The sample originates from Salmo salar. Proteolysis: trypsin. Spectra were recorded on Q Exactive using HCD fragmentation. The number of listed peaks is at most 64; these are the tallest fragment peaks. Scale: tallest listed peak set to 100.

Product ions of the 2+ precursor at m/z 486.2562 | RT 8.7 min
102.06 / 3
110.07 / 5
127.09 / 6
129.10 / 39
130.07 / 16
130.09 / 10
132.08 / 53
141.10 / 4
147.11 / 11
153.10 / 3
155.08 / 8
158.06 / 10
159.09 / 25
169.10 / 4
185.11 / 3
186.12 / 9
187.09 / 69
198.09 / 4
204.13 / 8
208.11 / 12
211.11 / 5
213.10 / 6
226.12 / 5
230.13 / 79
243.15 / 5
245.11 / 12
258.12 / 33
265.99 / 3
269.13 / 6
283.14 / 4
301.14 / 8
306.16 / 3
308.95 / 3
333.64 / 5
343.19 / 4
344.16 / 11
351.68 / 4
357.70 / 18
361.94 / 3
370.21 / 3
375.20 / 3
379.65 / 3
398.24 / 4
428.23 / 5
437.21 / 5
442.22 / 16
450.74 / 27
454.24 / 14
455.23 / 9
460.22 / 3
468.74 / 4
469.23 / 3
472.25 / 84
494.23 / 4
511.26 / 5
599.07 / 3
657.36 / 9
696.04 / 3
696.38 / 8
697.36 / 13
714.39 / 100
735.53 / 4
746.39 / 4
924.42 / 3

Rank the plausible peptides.
AWGGKPGNGK
Estimated probability: 0.99

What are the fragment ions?
127.09 internal-PG-CO; 129.10 y1-H2O; 130.09 y1-NH3; 147.11 y1; 155.08 internal-PG; 159.09 imm. W; 186.12 y2-H2O; 204.13 y2; 230.13 a2; 243.15 internal-GGK; 258.12 b2; 269.13 internal-PGN; 357.70 y8++; 375.20 y4; 442.22 y9-NH3++; 450.74 y9++; 455.23 y5-NH3; 472.25 y5; 657.36 y7; 697.36 y8-NH3; 714.39 y8

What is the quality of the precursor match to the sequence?
Taking 486.2565 as the calculated m/z, the error equals -0.6 ppm.

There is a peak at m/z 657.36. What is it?
m/z 657.36 = y7; the last 7 residues (GKPGNGK), charge 1+.

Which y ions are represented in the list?
y1, y2, y4, y5, y7, y8 and y9.